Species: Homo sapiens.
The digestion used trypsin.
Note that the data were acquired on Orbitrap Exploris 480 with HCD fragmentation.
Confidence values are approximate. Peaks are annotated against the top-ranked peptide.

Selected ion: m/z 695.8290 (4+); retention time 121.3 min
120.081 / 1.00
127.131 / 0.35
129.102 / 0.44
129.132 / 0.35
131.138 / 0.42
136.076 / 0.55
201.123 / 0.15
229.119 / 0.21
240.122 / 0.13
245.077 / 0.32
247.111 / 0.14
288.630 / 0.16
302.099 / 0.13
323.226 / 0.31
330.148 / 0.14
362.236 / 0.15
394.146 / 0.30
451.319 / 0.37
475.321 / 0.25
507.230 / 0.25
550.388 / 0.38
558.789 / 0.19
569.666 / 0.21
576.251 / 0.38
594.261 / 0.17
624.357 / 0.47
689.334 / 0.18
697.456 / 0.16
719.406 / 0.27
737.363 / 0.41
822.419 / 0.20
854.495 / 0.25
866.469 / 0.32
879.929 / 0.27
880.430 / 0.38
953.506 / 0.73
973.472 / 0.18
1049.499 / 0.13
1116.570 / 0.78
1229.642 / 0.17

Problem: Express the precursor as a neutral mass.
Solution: The expression (m/z − 1.00728) × 4 evaluates to 2779.287 Da.

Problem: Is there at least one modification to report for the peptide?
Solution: Yes, namely oxidation on M1 and oxidation on M3.

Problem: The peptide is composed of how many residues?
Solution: The peptide has 24 residues.

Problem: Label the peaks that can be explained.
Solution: y6 719.406, y7 +F 866.469, y8 +S 953.506, y9 +Y 1116.570, y9 2+ 558.789, y10 +I 1229.642, y12 2+ +DE 737.363, y14 2+ +GL 822.419, y15 2+ +D 879.929, b2 +M[+15.9949]V 247.111, b3 +M[+15.9949] 394.146, b4 +I 507.230, b5 +S 594.261, y1-H2O 129.102, b3-CH4SO 330.148, b5-H2O 576.251, b6-H2O 689.334, int IS 201.123, int LD 229.119, int ED 245.077, int GED 302.099, immonium F 120.081, immonium Y 136.076, y15 2+ isotope 880.430

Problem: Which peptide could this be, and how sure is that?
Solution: M[+15.9949]VM[+15.9949]ISLEGEDGLDEIYSFSESLRK (0.99)

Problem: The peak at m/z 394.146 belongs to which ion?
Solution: m/z: 394.146 | Ion: b3 | Description: the first 3 residues (MVM), charge 1+

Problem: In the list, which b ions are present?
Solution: b2, b3, b4 and b5.

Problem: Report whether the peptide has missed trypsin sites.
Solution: 1 (after R23).